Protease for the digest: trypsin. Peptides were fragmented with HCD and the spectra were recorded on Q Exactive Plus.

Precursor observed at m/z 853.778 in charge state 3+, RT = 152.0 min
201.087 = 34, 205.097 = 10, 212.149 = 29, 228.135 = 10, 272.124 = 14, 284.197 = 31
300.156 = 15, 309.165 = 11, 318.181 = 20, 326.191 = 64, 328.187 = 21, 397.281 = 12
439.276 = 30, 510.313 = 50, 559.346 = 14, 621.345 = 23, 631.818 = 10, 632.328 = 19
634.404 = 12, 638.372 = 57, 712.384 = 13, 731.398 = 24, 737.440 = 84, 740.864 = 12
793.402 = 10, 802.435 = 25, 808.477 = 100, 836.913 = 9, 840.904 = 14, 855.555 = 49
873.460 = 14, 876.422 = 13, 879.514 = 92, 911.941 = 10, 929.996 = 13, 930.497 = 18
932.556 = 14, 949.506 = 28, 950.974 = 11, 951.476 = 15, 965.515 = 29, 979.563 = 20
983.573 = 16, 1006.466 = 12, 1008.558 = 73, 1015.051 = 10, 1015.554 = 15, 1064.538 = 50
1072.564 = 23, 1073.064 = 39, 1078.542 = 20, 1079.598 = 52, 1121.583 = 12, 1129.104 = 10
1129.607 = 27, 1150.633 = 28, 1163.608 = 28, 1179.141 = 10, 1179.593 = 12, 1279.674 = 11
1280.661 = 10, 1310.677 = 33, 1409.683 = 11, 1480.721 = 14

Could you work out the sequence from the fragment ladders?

The uncharged mass of the precursor at m/z 853.778 (3+) is 2558.312 Da.

y series (read from the C-terminus; start 19.018, water plus a proton):
y 212.149: +193.131 = an open gap
y 326.191: +114.042 = N
y 439.276: +113.085 = L/I
y 510.313: +71.037 = A
y 638.372: +128.059 = Q
y 737.440: +99.068 = V
y 808.477: +71.037 = A
y 879.514: +71.037 = A
y 1008.558: +129.044 = E
y 1079.598: +71.040 = A
y 1150.633: +71.035 = A
y 1279.674: +129.041 = E
Delta mass, final y ion to intact peptide (MH+): 1279.65 = an open gap

b series, N-terminal end first, starting from the mass of a proton (1.007):
b 632.328: +631.321 = an open gap
b 731.398: +99.070 = V
b 802.435: +71.037 = A
b 949.506: +147.071 = F
b 1078.542: +129.036 = E
b 1179.593: +101.051 = T
b 1409.683: +230.090 = a gap that may be E + T, or M + V (this step gives no order)
b 1480.721: +71.038 = A

Between the cleavages of b 1179.593 and y 1279.674, by the precursor mass: 101.06 = T

Together the steps give [631.321 Da]VAFETTEAAEAAVQALN[193.131 Da], with each open stretch written as its mass. Read L as L or I.

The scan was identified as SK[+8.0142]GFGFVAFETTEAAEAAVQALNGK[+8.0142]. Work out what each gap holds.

631.321 Da is SK[+8.0142]GFGF, whose residues add up to 631.321.
193.131 Da is GK[+8.0142], whose residues add up to 193.131.
The peptide's calculated mass is 2558.299 Da.

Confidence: 99%
Marked peaks:
| m/z | ion |
|---|---|
| 212.149 | y2+ |
| 326.191 | y3+ |
| 439.276 | y4+ |
| 510.313 | y5+ |
| 638.372 | y6+ |
| 737.440 | y7+ |
| 808.477 | y8+ |
| 879.514 | y9+ |
| 1008.558 | y10+ |
| 1079.598 | y11+ |
| 1150.633 | y12+ |
| 1279.674 | y13+ |
| 632.328 | b6+ |
| 731.398 | b7+ |
| 802.435 | b8+ |
| 949.506 | b9+ |
| 1078.542 | b10+ |
| 1179.593 | b11+ |
| 1409.683 | b13+ |
| 1480.721 | b14+ |
| 740.864 | b14++ |
| 840.904 | b16++ |
| 876.422 | b17++ |
| 911.941 | b18++ |
| 309.165 | y3-NH3+ |
| 621.345 | y6-NH3+ |
| 631.818 | b12-H2O++ |
| 201.087 | int EA |
| 205.097 | int GF |
| 228.135 | int VQ |
| 272.124 | int EAA |
| 318.181 | int FVA |